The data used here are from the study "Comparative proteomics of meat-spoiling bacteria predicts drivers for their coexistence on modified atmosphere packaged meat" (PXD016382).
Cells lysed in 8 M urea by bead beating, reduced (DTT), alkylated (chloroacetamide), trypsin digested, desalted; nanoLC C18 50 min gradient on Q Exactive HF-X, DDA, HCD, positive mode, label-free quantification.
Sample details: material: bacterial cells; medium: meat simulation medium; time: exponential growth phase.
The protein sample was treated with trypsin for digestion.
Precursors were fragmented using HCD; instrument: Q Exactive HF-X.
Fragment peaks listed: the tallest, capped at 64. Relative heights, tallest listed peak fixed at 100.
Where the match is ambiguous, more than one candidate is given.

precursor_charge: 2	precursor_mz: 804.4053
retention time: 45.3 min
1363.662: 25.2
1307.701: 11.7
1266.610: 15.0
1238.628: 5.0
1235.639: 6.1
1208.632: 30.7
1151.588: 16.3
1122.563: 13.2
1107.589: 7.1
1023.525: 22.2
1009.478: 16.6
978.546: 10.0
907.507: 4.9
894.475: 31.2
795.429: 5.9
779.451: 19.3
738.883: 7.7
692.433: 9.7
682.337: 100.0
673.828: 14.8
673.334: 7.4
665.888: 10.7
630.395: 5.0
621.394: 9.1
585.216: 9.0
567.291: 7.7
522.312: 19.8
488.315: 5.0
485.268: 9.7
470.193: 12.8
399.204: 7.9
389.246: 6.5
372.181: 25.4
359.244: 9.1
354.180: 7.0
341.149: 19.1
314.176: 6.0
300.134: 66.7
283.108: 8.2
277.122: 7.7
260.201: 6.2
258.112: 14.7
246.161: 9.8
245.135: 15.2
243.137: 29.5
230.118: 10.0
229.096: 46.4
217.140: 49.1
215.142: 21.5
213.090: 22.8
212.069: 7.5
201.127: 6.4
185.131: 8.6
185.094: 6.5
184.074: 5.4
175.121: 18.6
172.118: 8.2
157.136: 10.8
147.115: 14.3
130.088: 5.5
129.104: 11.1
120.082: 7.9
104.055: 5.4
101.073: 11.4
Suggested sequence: MLPDQEDSAVYIAR
How sure: almost certain, 99%
PTMs: none
Precursor mass error: +18.6 ppm
Cleavages seen: 11 of 13
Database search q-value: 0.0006
Source protein: Peptidase (C122C_0848, A0A9Q3XTM2)
Residues: 133-146
Neutral mass: 1606.796 Da
Residues the ladder does not order: S8-V10
Matched peaks: [(175.121, "y1"), (246.161, "y2"), (359.244, "y3"), (522.312, "y4"), (779.451, "y7"), (894.475, "y8"), (1023.525, "y9"), (1151.588, "y10"), (1266.610, "y11"), (1363.662, "y12"), (682.337, "y12++"), (738.883, "y13++"), (245.135, "b2"), (567.291, "y10-H2O++"), (673.334, "y12-H2O++"), (673.828, "y12-NH3++"), (217.140, "a2"), (341.149, "int. PDQ"), (470.193, "int. PDQE"), (101.073, "Imm-Q"), (104.055, "Imm-M")]
Looks chimeric with: NNAVTEANYAAVEIK, 2+, precursor 803.92. Ions: y1 147.115, b2 229.096, y2 260.201, b3 300.134, y3 389.246, b4 399.204, y4 488.315, y6 630.395, y8 907.507, y9 978.546, y10 1107.589, y11 1208.632, y12 1307.701